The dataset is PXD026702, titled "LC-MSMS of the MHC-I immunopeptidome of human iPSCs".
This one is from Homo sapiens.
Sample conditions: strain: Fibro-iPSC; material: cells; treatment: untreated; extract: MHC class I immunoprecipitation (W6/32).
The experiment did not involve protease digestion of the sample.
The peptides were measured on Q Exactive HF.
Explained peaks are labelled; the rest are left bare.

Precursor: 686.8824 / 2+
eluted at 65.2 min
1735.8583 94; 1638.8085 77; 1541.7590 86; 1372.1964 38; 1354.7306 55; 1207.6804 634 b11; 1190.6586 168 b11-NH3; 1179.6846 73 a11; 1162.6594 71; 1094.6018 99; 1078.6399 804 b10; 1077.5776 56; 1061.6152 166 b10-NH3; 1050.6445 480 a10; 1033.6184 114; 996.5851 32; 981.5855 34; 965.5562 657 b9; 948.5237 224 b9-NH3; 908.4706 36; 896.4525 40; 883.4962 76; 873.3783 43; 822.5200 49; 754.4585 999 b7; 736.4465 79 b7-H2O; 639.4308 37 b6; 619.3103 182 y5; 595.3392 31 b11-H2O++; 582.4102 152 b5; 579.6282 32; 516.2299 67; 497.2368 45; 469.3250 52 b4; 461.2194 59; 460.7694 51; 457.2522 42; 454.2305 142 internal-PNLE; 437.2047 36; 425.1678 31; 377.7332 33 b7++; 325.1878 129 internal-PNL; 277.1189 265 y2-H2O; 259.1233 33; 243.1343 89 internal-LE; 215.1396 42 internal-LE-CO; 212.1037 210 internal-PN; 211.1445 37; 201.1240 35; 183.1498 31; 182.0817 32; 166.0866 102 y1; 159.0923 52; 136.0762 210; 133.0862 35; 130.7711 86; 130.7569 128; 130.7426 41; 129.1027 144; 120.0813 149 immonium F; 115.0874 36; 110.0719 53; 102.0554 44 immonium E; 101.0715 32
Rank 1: ARKLIGDPNLEF 0.99
Molecular formula: C62H101N17O18; Calculated monoisotopic mass: 1371.7510 Da; Precursor mass error: -0.6 ppm; Explained intensity: 72%; Source protein: GTP-binding nuclear protein Ran (RAN, P62826); Organism: Homo sapiens; Stretches of unproven order: A1-L4, P8-N9